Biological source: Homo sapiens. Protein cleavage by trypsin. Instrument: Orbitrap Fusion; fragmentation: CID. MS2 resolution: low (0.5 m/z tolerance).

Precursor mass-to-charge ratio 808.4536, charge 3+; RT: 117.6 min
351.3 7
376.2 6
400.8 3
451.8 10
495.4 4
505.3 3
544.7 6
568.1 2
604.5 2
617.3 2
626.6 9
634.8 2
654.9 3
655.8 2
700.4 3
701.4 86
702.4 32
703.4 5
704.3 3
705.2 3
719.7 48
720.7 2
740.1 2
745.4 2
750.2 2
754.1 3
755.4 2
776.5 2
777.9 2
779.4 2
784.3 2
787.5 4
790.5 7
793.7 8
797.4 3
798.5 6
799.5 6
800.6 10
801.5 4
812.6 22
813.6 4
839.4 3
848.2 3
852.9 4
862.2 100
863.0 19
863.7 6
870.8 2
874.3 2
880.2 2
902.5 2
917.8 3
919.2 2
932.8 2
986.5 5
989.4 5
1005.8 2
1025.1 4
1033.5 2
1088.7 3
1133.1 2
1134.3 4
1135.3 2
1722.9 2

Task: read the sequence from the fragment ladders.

The precursor ion (m/z 808.4536, charge 3+) has a neutral mass of 2422.339 Da.

Reading the y ions from the C-terminus, with water plus a proton (19.018) as the start:
y1 376.2: +357.2 = K(+229.16)
y2 505.3: +129.1 = E
y3 604.5: +99.2 = V
y4 701.4: +96.9 = P
y5 800.6: +99.2 = V
y6 986.5: +185.9 = W
Remaining mass between the last y ion and MH+: 1436.8 = a gap, left open

Starting from a proton (1.007), the b series reads from the N-terminus:
b 787.5: +786.5 = a gap, left open
b 902.5: +115.0 = D
b 989.4: +86.9 = S
b 1088.7: +99.3 = V
b 1722.9: +634.2 = a gap, left open

Across the two ladders, b 1088.7 to the complement of y 986.5: 349.2 = a gap that fits W + Y (order open)

Together the steps give [786.5]DSV[349.2]WVPVEK(tmt), with each open stretch written as its mass.

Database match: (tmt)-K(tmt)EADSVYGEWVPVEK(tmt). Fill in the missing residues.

(tmt)-K(tmt)EA weighs 786.501, for the gap of 786.5.
YGE weighs 349.127, for the gap of 349.2.
Peptide mass: 2422.335 Da (calculated).

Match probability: 0.99
Peak assignments: y1 at 376.2; y2 at 505.3; y3 at 604.5; y4 at 701.4; y4++ at 351.3; y5 at 800.6; y5++ at 400.8; y6 at 986.5; y14++ at 919.2; b3 at 787.5; b4 at 902.5; b4++ at 451.8; b5 at 989.4; b5++ at 495.4; b6 at 1088.7; b7++ at 626.6; b8++ at 654.9; b9++ at 719.7; b10++ at 812.6; b11 at 1722.9; b11++ at 862.2; b7-H2O++ at 617.3; b11-H2O++ at 852.9; y4 13C at 702.4; y5 13C at 801.5